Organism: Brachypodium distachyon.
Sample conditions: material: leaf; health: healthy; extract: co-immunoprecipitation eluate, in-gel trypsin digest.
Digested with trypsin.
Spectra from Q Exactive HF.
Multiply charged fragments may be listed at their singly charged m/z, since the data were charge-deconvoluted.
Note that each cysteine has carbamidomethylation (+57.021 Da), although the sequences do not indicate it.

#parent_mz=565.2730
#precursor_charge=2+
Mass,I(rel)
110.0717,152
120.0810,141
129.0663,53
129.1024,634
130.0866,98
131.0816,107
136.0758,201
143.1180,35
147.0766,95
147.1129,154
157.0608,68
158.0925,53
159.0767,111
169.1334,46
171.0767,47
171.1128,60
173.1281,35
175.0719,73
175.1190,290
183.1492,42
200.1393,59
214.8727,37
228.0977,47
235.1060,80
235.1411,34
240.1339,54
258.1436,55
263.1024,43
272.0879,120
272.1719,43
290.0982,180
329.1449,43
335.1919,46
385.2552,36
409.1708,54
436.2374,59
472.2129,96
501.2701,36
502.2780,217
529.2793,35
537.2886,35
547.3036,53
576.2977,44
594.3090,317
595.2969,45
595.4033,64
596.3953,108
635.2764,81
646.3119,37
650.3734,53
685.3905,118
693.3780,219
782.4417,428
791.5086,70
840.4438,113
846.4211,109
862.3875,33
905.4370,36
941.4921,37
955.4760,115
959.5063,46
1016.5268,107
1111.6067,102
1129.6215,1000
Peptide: SSDFVGTTTSK (almost certain)
Monoisotopic mass: 1128.5299 Da; Mass error: +1.4 ppm; Explained intensity: 36%; Backbone bonds with an ion: 8 of 10; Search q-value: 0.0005; Protein: adenylate kinase (LOC100845101, I1I2L8); Protein's organism: Brachypodium distachyon
Peaks accounted for: 120.0810 F immonium, 129.1024 y1-H2O, 130.0866 y1-NH3, 147.0766 a2, 147.1129 y1, 157.0608 b2-H2O, 175.0719 b2, 240.1339 int. VGT-H2O, 258.1436 int. VGT, 272.0879 b3-H2O, 290.0982 b3, 335.1919 y3, 436.2374 y4, 537.2886 y5, 576.2977 y6-H2O, 594.3090 y6, 693.3780 y7, 840.4438 y8, 955.4760 y9